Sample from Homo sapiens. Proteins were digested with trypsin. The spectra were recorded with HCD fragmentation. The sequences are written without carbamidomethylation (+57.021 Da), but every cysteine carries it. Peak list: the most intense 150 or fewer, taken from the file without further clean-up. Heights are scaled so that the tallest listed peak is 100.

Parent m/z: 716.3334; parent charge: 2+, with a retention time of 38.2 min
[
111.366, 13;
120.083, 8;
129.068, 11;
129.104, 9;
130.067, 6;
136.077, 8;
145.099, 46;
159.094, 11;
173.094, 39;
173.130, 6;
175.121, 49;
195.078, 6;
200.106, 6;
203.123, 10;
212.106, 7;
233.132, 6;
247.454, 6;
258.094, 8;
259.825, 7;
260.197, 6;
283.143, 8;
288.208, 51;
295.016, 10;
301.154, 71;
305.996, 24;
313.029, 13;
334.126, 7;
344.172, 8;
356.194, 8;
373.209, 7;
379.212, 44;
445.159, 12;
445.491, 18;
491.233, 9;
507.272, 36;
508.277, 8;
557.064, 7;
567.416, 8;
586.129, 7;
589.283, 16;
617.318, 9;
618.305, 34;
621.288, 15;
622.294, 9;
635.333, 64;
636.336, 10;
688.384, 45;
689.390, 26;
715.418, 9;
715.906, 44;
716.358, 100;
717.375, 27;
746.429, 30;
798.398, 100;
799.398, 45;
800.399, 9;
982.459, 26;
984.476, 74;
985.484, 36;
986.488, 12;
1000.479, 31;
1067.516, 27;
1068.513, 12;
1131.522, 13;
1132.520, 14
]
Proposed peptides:
#1 TAQM(ox)WYQQGFR, 0.99
Mods: oxidation on M4 | Theoretical neutral mass: 1430.6401 Da | Precursor error: +8.5 ppm | Bond coverage: 8 of 10 | Species: Homo sapiens | Precursor neutral mass: 1430.652 Da
Annotation: immonium F at 120.083, immonium Y at 136.077, a2 at 145.099, immonium W at 159.094, b2 at 173.094, y1 at 175.121, AQ internal at 200.106, b3-H2O at 283.143, b3 at 301.154, M(ox)W internal at 334.126, y3 at 379.212, y4 at 507.272, y4 13C at 508.277, y5-NH3 at 618.305, y5 at 635.333, y5 13C at 636.336, y6 at 798.398, y6 13C at 799.398, y6 13C2 at 800.399, y7 at 984.476, y7 13C at 985.484, y7 13C2 at 986.488, y8-CH4SO at 1067.516, y8-CH4SO 13C at 1068.513, y8 at 1131.522, y8 13C at 1132.520